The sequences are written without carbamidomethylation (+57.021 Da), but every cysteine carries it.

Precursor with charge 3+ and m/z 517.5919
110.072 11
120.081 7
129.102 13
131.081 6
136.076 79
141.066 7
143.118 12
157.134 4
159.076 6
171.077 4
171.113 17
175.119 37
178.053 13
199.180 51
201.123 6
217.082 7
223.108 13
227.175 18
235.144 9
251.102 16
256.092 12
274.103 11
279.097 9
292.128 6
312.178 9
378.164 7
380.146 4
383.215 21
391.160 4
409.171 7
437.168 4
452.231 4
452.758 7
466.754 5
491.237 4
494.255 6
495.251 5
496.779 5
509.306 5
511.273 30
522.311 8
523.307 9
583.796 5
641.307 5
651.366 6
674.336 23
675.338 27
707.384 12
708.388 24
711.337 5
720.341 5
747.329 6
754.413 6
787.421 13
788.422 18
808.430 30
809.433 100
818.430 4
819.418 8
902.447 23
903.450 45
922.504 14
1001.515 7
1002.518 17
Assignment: LGTDYVDLYQAHR, 99%
PTMs: none
Chemical formula: C69H103N19O22
Error: +0.9 ppm
Share of listed intensity explained: 35%
Bonds covered: 9 of 12
Protein: Aldo/keto reductase (RAM_11130, A0A9R0NU85)
Residues: 111-123
Stretches of unproven order: L1-G2, T3-Y5
Ions assigned:
136.076 → Y immonium
175.119 → y1
511.273 → y4
902.447 → y7
674.336 → y5
383.215 → y3
171.113 → b2
787.421 → y6
256.092 → internal GTD-H2O
143.118 → a2
110.072 → H immonium
274.103 → internal GTD
312.178 → y2
1001.515 → y8
378.164 → internal DYV
437.168 → internal GTDY
380.146 → internal TDY

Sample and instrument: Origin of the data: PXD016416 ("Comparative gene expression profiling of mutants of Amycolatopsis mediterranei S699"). Source organism: Amycolatopsis mediterranei S699. The peptides come from proteins digested with trypsin. Data acquired on Q Exactive.